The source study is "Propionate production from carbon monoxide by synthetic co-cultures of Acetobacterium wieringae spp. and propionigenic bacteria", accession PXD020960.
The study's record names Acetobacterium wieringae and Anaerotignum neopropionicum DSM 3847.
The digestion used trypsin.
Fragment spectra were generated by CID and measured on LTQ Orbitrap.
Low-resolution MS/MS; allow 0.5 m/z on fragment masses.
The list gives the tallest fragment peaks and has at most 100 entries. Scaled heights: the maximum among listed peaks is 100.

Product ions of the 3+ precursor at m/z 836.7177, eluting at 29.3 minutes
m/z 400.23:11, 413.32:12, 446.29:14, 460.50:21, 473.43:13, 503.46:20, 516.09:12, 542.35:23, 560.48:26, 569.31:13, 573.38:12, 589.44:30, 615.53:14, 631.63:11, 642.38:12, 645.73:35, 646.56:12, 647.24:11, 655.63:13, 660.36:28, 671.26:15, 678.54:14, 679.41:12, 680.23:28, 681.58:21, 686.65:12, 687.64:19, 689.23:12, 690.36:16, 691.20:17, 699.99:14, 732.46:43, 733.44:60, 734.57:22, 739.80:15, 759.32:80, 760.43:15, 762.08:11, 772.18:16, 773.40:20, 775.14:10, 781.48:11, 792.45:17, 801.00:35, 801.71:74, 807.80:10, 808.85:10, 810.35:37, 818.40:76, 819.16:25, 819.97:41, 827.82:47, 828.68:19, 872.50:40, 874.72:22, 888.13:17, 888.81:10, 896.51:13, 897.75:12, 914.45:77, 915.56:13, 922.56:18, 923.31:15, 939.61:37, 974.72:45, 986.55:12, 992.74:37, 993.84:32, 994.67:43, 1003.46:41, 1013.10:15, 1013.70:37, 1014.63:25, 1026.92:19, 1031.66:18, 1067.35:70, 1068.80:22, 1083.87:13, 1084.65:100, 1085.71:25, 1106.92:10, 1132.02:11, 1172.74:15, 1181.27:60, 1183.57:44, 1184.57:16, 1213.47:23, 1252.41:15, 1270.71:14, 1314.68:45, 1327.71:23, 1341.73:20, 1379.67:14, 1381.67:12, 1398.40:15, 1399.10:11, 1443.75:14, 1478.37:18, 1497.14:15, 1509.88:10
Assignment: WSGTGNTQEM[Oxidation]AEAVAAGAEAGGAEVK
Reliability: 90%
Molecular formula: C103H162N30O41S
Calculated monoisotopic mass: 2507.1234 Da
Precursor mass error: +3.1 ppm
Explained intensity: 17%
Backbone bonds with an ion: 9 of 25
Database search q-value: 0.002
What each peak is: b23 2+ at 1067.35, b25 2+ at 1181.27, b20 2+ at 974.72, b21-H2O 2+ at 994.67, b21 2+ at 1003.46, b19 2+ at 939.61, y6 at 560.48, y5 at 503.46, b13 2+ at 690.36, b14 2+ at 739.80, y4 at 446.29, b13 at 1379.67, b24 2+ at 1132.02